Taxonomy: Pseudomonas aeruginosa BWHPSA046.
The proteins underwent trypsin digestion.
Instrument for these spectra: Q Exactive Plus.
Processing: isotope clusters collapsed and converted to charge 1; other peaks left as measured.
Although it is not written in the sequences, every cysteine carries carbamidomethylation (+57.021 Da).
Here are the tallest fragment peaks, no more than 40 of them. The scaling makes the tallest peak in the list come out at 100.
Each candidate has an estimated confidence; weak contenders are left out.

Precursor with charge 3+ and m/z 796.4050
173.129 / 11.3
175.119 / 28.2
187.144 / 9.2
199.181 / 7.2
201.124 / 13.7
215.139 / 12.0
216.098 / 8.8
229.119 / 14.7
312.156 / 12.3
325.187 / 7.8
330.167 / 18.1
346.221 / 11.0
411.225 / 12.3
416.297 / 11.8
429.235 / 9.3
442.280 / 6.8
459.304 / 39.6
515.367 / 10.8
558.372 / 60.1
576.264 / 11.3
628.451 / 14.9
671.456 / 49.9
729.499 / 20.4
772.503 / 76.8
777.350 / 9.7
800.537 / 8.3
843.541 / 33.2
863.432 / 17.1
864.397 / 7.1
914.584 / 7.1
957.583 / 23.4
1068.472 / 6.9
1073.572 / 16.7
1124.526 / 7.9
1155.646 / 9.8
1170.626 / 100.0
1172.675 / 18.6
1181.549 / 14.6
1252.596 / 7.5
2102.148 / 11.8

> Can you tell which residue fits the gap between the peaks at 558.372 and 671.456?
It works out to 113.084, which fits leucine or isoleucine (L/I) (residue mass 113.084).

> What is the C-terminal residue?
That is arginine (R).

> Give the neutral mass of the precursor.
That works out to 2386.193 Da: (m/z − 1.00728) × 3.

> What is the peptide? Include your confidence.
LDTVM(ox)SNSFGFGGTNATLVLK(carb)R - good, 90%

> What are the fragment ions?
mz,ion
772.503,y6
558.372,y4
671.456,y5
459.304,y3
843.541,y7
175.119,y1
957.583,y8
1172.675,y11
330.167,b3
229.119,b2
201.124,a2
411.225,b4-H2O
312.156,b3-H2O
215.139,TL internal
576.264,b5
346.221,y2
1155.646,y11-NH3
777.350,b7
429.235,b4
187.144,TL-CO internal
216.098,TN internal
1068.472,b10
442.280,y3-NH3

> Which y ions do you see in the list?
y1, y2, y3, y4, y5, y6, y7, y8 and y11.